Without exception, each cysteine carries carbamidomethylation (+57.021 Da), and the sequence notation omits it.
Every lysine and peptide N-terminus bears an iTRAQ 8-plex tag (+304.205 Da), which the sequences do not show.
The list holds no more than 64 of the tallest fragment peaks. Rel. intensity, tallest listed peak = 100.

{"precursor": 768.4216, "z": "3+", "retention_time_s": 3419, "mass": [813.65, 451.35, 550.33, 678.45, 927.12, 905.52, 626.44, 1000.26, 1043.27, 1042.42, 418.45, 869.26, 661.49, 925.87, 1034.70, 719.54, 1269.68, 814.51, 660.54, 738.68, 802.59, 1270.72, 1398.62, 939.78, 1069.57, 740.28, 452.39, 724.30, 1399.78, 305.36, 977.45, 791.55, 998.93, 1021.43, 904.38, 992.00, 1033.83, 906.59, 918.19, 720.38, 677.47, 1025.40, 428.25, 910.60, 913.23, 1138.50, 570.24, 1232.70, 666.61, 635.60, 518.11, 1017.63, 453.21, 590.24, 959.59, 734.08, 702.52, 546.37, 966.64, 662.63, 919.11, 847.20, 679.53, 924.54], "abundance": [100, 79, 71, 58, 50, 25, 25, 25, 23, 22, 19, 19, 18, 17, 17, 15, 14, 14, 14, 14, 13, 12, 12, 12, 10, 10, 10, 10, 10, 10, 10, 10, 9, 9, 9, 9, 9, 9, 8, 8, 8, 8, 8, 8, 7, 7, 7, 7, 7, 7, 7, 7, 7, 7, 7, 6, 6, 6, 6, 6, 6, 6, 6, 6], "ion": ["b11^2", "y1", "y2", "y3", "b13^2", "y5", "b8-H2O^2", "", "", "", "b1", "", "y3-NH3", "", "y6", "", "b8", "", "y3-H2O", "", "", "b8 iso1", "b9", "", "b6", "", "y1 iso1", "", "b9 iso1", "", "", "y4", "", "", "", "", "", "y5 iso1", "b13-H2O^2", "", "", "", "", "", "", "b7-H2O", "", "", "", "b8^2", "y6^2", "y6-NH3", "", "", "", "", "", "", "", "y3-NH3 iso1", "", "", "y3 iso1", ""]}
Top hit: ISEFQCSIENLQVK
Confidence: very high
Calculated monoisotopic mass: 2302.2452 Da
Share of listed intensity explained: 61%
Bonds covered: 8 of 13
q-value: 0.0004
From protein: Vav guanine nucleotide exchange factor 2 (Vav2, A0ABK0LN59)
Position in protein: 386-399
Measured neutral mass: 2302.243 Da

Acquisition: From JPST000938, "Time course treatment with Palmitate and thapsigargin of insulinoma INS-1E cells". Organism: Rattus rattus. Sample details: material: INS-1E insulinoma cells; strain: INS-1E. Proteins were digested with trypsin. Instrument used: LTQ Orbitrap Velos. Fragmentation used: CID. The fragment scans are low resolution (about ±0.5 m/z).